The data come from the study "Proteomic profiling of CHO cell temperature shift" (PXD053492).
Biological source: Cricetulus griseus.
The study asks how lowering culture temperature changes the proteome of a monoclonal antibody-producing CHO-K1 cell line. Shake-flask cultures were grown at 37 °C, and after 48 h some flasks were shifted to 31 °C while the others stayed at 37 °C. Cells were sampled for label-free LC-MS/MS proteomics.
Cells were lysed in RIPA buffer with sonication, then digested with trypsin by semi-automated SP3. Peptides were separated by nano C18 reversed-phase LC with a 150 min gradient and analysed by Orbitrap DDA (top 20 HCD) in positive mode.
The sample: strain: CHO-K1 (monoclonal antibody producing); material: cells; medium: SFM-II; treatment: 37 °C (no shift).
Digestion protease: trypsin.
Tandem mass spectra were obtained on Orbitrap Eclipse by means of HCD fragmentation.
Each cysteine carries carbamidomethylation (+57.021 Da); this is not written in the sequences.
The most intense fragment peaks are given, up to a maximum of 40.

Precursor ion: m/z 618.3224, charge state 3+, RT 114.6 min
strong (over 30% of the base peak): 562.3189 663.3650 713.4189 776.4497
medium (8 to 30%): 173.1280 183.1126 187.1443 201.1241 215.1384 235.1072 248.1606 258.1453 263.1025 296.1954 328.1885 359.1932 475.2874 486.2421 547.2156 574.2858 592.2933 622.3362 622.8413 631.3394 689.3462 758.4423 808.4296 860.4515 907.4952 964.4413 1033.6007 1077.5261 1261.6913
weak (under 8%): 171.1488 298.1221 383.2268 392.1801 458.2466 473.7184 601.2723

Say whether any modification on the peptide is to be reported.
Modifications to report: none.

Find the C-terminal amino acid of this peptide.
Lysine, i.e. K.

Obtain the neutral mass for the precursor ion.
1851.945 Da, from (m/z − 1.00728) × 3.

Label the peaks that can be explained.
248.1606 [y2+]; 475.2874 [y4+]; 562.3189 [y5+]; 663.3650 [y6+]; 776.4497 [y7+]; 1033.6007 [y10+]; 1261.6913 [y12+]; 631.3394 [y12++]; 201.1241 [b2+]; 592.2933 [b5+]; 689.3462 [b6+]; 964.4413 [b9+]; 1077.5261 [b10+]; 359.1932 [y3-NH3+]; 758.4423 [y7-H2O+]; 622.3362 [y12-H2O++]; 183.1126 [b2-H2O+]; 296.1954 [b3-H2O+]; 574.2858 [b5-H2O+]; 173.1280 [a2+]; 187.1443 [int. TL-CO]; 215.1384 [int. TL]; 258.1453 [int. SGI]; 392.1801 [int. LYD]; 622.8413 [y12-H2O++ M+1]

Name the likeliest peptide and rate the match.
VTLYDPMSGILTSVQTK [90%]

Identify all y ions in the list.
y2, y4, y5, y6, y7, y10 and y12.

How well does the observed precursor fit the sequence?
The m/z should be 618.3290 in theory, so the error is -10.7 ppm.

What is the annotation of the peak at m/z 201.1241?
What appears at m/z 201.1241 is b2+, namely the first 2 residues (VT), charge 1+.